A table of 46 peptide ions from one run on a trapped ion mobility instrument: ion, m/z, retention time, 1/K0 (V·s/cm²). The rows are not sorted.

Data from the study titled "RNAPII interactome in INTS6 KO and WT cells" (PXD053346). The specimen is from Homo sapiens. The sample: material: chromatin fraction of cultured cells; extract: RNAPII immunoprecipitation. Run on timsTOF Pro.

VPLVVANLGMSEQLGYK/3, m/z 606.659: 35.3 min, 1/K0 0.862
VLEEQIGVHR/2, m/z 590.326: 14.3 min, 1/K0 0.874
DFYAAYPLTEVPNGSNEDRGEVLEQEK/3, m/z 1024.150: 30.5 min, 1/K0 1.017
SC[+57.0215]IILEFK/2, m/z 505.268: 29.4 min, 1/K0 0.819
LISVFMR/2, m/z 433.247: 28.6 min, 1/K0 0.752
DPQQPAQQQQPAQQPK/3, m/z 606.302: 7.9 min, 1/K0 0.816
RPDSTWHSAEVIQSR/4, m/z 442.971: 14.3 min, 1/K0 0.751
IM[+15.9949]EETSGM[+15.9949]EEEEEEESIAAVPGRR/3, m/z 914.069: 19.8 min, 1/K0 1.058
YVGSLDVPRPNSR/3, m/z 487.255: 17.1 min, 1/K0 0.796
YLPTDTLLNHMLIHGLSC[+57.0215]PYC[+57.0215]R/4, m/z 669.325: 37.8 min, 1/K0 0.902
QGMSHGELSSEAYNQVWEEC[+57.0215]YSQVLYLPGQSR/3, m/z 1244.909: 36.0 min, 1/K0 1.060
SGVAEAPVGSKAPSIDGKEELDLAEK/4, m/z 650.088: 21.7 min, 1/K0 0.907
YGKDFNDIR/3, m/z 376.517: 13.2 min, 1/K0 0.725
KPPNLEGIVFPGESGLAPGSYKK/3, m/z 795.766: 28.9 min, 1/K0 1.011
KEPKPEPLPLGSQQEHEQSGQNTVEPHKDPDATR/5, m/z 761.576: 12.1 min, 1/K0 0.935
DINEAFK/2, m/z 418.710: 16.3 min, 1/K0 0.750
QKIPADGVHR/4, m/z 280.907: 6.9 min, 1/K0 0.638
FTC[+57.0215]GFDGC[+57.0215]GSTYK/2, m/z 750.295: 17.9 min, 1/K0 0.950
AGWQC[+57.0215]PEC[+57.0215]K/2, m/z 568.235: 13.0 min, 1/K0 0.835
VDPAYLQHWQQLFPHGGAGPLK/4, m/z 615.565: 34.4 min, 1/K0 0.876
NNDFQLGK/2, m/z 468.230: 15.4 min, 1/K0 0.776
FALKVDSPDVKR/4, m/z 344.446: 17.0 min, 1/K0 0.721
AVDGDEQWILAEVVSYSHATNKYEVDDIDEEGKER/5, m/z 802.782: 38.3 min, 1/K0 0.988
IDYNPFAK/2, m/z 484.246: 24.2 min, 1/K0 0.800
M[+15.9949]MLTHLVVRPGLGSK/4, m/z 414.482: 20.3 min, 1/K0 0.779
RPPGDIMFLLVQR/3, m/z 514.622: 36.1 min, 1/K0 0.790
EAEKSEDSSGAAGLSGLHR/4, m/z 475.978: 11.9 min, 1/K0 0.814
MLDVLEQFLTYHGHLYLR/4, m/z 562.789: 42.6 min, 1/K0 0.856
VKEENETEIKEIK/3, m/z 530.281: 10.2 min, 1/K0 0.800
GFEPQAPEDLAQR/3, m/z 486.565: 21.4 min, 1/K0 0.726
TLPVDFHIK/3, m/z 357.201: 24.8 min, 1/K0 0.700
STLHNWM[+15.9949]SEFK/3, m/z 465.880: 20.0 min, 1/K0 0.737
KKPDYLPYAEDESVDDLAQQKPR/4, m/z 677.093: 21.5 min, 1/K0 0.941
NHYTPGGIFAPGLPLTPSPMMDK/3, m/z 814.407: 35.5 min, 1/K0 0.923
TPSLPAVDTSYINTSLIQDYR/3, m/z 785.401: 37.7 min, 1/K0 0.981
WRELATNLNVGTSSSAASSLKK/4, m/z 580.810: 21.0 min, 1/K0 0.880
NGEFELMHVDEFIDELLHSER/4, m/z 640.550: 42.8 min, 1/K0 0.888
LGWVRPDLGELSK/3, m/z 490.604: 28.6 min, 1/K0 0.748
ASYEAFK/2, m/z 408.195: 13.5 min, 1/K0 0.727
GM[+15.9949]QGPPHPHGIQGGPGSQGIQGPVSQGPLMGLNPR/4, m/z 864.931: 25.3 min, 1/K0 0.877
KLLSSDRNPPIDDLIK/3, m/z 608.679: 24.1 min, 1/K0 0.788
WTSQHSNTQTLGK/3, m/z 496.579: 8.7 min, 1/K0 0.731
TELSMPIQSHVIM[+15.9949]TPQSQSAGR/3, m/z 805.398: 24.1 min, 1/K0 0.924
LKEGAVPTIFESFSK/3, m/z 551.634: 31.4 min, 1/K0 0.773
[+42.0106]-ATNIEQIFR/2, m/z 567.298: 38.9 min, 1/K0 0.887
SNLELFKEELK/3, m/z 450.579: 25.3 min, 1/K0 0.786